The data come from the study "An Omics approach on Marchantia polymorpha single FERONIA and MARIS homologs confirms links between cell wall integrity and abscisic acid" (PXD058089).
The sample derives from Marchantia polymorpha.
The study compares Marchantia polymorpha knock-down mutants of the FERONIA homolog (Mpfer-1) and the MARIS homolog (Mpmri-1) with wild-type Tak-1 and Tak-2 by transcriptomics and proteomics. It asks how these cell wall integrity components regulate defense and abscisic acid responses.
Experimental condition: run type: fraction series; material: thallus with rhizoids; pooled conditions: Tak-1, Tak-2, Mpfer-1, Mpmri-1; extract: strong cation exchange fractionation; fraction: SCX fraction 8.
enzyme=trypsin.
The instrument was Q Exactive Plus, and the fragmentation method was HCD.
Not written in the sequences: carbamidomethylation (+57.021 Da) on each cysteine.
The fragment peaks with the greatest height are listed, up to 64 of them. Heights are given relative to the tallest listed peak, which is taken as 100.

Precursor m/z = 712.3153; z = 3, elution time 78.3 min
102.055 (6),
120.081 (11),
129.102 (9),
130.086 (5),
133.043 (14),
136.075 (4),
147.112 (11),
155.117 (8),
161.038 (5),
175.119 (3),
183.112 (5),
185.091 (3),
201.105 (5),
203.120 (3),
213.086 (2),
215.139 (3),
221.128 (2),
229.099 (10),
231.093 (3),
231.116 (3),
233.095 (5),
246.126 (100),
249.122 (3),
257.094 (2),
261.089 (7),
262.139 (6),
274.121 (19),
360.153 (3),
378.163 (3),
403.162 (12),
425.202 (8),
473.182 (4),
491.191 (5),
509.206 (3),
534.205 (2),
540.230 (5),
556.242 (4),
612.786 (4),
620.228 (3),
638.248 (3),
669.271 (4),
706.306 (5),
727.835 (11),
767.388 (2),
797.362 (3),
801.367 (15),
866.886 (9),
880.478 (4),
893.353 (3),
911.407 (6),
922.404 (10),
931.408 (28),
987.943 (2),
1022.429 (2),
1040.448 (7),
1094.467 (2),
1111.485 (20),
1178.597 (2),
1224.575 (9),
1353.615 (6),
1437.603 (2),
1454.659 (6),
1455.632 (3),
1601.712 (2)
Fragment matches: 147.112 y1; 262.139 y2; 425.202 y3; 540.230 y4; 669.271 y5; 797.362 y6; 911.407 y7; 1040.448 y8; 1111.485 y9; 556.242 y9++; 1224.575 y10; 612.786 y10++; 1353.615 y11; 1454.659 y12; 727.835 y12++; 1601.712 y13; 801.367 y13++; 866.886 y14++; 931.408 y15++; 987.943 y16++; 274.121 b2; 403.162 b3; 534.205 b4; 129.102 y1-H2O; 130.086 y1-NH3; 1022.429 y8-H2O; 1094.467 y9-NH3; 922.404 y15-H2O++; 893.353 b7-H2O; 133.043 a1; 246.126 a2; 706.306 precursor-H2O+++; 221.128 int. FT-CO; 233.095 int. EM-CO; 249.122 int. FT; 261.089 int. EM; 360.153 int. FTE-H2O; 378.163 int. FTE; 509.206 int. EMFT; 102.055 E immonium; 120.081 F immonium; 136.075 Y immonium
Putative IDs:
1. CIEMFTEIAENKEDYDK [99%]
Modified residues: only the fixed ones
Formula: C91H139N21O34S2
Calculated mass: 2133.9235 Da
Precursor mass error: +0.3 ppm
Intensity explained: 83%
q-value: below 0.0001
Protein: Histidine kinase/HSP90-like ATPase domain-containing protein (AXG93_4689s1050, A0A176WK91)
Organism: Marchantia polymorpha
Precursor neutral mass: 2133.924 Da
Order taken from the database: none